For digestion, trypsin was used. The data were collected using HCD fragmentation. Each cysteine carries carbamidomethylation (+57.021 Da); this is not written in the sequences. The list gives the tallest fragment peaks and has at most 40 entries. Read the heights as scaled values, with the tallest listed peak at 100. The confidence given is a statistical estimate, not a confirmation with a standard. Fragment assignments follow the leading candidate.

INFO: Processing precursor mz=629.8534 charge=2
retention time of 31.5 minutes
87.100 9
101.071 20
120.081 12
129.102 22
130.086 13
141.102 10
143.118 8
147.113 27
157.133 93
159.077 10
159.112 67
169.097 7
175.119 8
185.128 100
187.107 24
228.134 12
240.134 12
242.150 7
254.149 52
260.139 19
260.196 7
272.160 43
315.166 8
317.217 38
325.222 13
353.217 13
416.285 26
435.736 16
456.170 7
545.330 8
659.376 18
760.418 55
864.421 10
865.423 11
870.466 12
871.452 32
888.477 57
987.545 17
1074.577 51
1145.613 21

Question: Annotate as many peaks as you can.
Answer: 101.071 imm. Q, 129.102 y1-18, 130.086 y1-17, 147.113 y1, 157.133 a2, 159.077 internal AS, 159.112 internal SV-28, 169.097 internal SV-18, 185.128 b2, 187.107 internal SV, 228.134 internal VQ, 254.149 b3-18, 260.196 y2, 272.160 b3, 315.166 internal SVQ, 317.217 y3, 353.217 b4-18, 416.285 y4, 435.736 y8-18^2, 545.330 y5, 659.376 y6, 760.418 y7, 870.466 y8-18, 871.452 y8-17, 888.477 y8, 987.545 y9, 1074.577 y10, 1145.613 y11

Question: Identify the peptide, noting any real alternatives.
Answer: IASVQTNEVGLK
P(correct): 0.99